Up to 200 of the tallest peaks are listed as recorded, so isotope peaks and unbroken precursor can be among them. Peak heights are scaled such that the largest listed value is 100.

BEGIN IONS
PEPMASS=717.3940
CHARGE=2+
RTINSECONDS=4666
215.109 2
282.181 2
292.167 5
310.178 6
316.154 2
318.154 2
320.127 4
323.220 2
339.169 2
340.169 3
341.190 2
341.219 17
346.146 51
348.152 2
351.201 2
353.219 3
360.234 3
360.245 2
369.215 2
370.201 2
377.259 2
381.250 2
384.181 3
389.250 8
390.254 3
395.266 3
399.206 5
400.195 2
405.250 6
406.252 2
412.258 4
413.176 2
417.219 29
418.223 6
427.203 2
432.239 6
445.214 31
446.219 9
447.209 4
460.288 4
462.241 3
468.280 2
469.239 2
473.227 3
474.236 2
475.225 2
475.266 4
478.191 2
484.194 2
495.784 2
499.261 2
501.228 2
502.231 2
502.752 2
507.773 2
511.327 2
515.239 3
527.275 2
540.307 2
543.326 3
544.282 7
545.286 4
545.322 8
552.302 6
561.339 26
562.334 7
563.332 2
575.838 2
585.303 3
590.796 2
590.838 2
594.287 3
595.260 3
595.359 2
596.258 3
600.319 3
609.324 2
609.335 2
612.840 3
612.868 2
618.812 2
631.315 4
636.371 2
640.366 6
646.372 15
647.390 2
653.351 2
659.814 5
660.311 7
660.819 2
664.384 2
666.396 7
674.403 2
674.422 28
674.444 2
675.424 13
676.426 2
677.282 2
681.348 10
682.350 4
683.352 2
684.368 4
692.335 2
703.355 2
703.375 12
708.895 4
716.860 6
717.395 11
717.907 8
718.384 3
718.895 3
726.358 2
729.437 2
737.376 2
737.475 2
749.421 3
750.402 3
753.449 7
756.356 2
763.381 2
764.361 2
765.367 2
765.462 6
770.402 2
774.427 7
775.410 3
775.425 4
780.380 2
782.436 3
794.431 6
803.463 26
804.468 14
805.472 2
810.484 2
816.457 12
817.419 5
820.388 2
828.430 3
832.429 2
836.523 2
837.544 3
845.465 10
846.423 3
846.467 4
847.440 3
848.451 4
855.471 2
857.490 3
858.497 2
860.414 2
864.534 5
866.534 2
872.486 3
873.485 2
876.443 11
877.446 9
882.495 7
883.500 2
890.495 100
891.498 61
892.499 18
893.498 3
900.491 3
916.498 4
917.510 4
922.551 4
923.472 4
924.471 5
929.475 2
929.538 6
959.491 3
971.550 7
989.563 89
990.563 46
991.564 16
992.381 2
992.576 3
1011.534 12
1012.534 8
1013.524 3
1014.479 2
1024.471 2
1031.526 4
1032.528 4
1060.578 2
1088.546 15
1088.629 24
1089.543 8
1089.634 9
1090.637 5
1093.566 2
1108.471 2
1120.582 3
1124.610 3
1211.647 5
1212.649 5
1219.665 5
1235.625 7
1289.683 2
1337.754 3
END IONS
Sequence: VDMVVSELTATIR
Chance of being right: 99%
Could also be: none
Modified residues: none; Calculated monoisotopic mass: 1432.7596 Da; Mass error: +9.7 ppm; Bonds covered: 9 of 12; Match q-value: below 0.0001; Peptide ends: one end was not made by the enzyme
What each peak is: 389.250 y3 | 460.288 y4 | 561.339 y5 | 674.422 y6 | 803.463 y7 | 890.495 y8 | 989.563 y9 | 1088.629 y10 | 1219.665 y11 | 346.146 b3 | 445.214 b4 | 544.282 b5 | 631.315 b6 | 543.326 y5-18 | 872.486 y8-18 | 971.550 y9-18 | 427.203 b4-18 | 318.154 a3 | 417.219 a4 | 390.254 y3 M+1 | 418.223 a4 M+1 | 446.219 b4 M+1 | 545.286 b5 M+1 | 675.424 y6 M+1 | 676.426 y6 M+2 | 804.468 y7 M+1 | 805.472 y7 M+2 | 873.485 y8-18 M+1 | 891.498 y8 M+1 | 892.499 y8 M+2 | 893.498 y8 M+3 | 990.563 y9 M+1 | 991.564 y9 M+2 | 1089.634 y10 M+1 | 1090.637 y10 M+2

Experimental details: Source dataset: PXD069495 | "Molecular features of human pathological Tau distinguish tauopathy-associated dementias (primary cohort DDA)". Biological source: Homo sapiens. Experimental condition: material: cerebral cortex; clinical group: Alzheimer disease; extract: sarkosyl-insoluble fraction. Protease for the digest: trypsin. Instrument = timsTOF Pro.